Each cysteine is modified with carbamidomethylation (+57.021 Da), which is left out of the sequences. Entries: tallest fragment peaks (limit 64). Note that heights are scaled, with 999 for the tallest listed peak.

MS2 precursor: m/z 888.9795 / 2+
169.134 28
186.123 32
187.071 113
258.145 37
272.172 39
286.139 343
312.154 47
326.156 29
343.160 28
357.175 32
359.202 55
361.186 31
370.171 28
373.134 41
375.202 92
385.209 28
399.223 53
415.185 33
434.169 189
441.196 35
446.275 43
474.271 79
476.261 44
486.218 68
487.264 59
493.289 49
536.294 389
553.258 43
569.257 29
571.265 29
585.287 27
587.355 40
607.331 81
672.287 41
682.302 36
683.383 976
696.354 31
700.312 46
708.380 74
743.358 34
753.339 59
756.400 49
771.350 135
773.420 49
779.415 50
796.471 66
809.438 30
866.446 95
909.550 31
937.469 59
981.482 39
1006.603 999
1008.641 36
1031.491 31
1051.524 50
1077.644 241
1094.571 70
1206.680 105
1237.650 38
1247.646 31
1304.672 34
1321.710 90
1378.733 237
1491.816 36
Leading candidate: GEVLGDEAPLIPVGASPR
Chance of being right: 0.99
Modifications: none
Molecular formula: C78H129N21O26
Monoisotopic mass: 1775.9418 Da
Precursor error: +1.5 ppm
Share of listed intensity explained: 67%
Residues the ladder does not order: G1-E2, P12-V13, G14-A15, P17-R18
Identified fragments: 187.071 is b2 | 258.145 is a3 | 272.172 is y2 | 286.139 is b3 | 359.202 is y3 | 373.134 is internal GDEA | 385.209 is internal VLGD | 399.223 is b4 | 415.185 is internal LGDE | 446.275 is y9-H2O++ | 487.264 is y5 | 553.258 is b6-H2O | 682.302 is b7-H2O | 683.383 is y7 | 700.312 is b7 | 743.358 is a8 | 753.339 is b8-H2O | 771.350 is b8 | 796.471 is y8 | 909.550 is y9 | 981.482 is b10 | 1006.603 is y10 | 1077.644 is y11 | 1094.571 is b11 | 1206.680 is y12 | 1304.672 is y13-NH3 | 1321.710 is y13 | 1378.733 is y14 | 1491.816 is y15

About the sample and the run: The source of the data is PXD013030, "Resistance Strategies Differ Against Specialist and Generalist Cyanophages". Sample conditions: organism: Synechococcus; treatment: cyanophage infection. Protease used: trypsin. Mass spectrometer Q Exactive, fragmentation HCD.